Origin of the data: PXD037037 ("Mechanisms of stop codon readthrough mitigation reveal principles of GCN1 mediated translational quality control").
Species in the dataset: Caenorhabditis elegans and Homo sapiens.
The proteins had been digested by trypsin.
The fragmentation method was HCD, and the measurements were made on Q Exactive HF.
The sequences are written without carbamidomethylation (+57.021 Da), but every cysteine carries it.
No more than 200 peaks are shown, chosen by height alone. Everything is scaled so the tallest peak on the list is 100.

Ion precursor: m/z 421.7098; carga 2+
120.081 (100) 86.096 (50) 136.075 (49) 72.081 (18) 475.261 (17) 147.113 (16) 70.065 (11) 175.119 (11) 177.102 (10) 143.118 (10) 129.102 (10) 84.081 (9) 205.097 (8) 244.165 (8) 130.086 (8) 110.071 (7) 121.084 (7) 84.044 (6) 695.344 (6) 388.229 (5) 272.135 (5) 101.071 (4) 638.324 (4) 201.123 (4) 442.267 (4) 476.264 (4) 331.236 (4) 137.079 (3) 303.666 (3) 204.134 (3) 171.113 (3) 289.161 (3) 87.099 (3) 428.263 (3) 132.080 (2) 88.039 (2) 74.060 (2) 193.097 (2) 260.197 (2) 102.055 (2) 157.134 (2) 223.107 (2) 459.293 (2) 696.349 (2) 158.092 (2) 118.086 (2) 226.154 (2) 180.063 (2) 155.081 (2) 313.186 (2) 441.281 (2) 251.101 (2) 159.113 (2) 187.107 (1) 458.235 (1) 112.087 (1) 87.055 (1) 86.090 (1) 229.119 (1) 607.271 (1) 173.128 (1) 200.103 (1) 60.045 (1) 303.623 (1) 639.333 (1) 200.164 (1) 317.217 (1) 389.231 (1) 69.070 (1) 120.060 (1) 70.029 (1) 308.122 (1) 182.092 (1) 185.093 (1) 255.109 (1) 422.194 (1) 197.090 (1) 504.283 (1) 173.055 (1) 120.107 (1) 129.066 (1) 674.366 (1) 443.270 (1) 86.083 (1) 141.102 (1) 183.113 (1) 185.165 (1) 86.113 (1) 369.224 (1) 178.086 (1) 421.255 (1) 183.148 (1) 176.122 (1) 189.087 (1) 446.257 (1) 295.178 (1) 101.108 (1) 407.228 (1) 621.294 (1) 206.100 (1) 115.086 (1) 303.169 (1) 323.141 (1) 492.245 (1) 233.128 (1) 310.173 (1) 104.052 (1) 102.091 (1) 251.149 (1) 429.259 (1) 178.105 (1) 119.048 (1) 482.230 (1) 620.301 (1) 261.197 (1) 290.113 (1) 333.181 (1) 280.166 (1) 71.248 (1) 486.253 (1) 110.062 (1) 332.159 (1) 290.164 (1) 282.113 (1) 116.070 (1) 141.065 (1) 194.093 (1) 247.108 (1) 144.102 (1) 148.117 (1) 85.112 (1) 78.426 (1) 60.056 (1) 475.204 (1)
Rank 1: FGYSVNR (0.99)
PTMs: none
Chemical formula: C38H55N11O11
Error: -3.8 ppm
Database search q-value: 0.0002
Protein: Nucleolar protein 16 (NOP16, Q9Y3C1)
Taxon: Homo sapiens
Stretches of unproven order: none
Explained peaks:
120.08,immonium F
136.08,immonium Y
72.08,immonium V
475.26,y4+
175.12,y1+
177.10,a2+
205.10,b2+
121.08,immonium F isotope
695.34,y6+
388.23,y3+
272.14,y2-NH3+
638.32,y5+
476.26,y4+ isotope
137.08,immonium Y isotope
289.16,y2+
223.11,int. YS-CO
696.35,y6+ isotope
158.09,y1-NH3+
251.10,int. YS
159.11,int. SV-CO
187.11,int. SV
458.24,y4-NH3+
112.09,immonium R-NH3
87.06,immonium N
60.05,immonium S
639.33,y5+ isotope
389.23,y3+ isotope
308.12,int. GYS
176.12,y1+ isotope
621.29,y5-NH3+
206.10,b2+ isotope
178.11,a2+ isotope
290.11,int. GYS-H2O
290.16,y2+ isotope